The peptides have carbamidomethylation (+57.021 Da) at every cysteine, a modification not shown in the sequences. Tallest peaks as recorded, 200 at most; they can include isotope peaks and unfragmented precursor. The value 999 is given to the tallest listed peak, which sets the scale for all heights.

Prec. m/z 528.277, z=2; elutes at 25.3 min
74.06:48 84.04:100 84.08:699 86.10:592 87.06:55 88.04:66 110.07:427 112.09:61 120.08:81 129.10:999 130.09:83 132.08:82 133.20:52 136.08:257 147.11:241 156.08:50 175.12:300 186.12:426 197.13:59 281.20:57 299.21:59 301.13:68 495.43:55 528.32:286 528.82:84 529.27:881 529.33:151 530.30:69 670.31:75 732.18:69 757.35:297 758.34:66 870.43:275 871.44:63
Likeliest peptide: GKLSSSFSSR (90%)
Modified residues: none
Intensity explained: 42%
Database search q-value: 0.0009
Protein match: Bromodomain adjacent to zinc finger domain protein 1A (BAZ1A, Q9NRL2)
Residues: 1276-1285
Precursor neutral mass: 1054.539 Da
Matched peaks: {"84.08": "imm(K-NH3)", "86.10": "imm(L/I)", "112.09": "imm(R-NH3)", "120.08": "imm(F)", "175.12": "y1", "186.12": "b2", "281.20": "b3-H2O", "299.21": "b3", "670.31": "y6", "757.35": "y7", "758.34": "y7 13C", "870.43": "y8", "871.44": "y8 13C"}

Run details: Sample origin: Homo sapiens. Experimental condition: strain: M9-ENL1; material: cell lysate; extract: neutravidin pull-down with biotinylated micheliolide probe. The protease here was trypsin. MS2 spectra: HCD, acquired on Q Exactive Plus.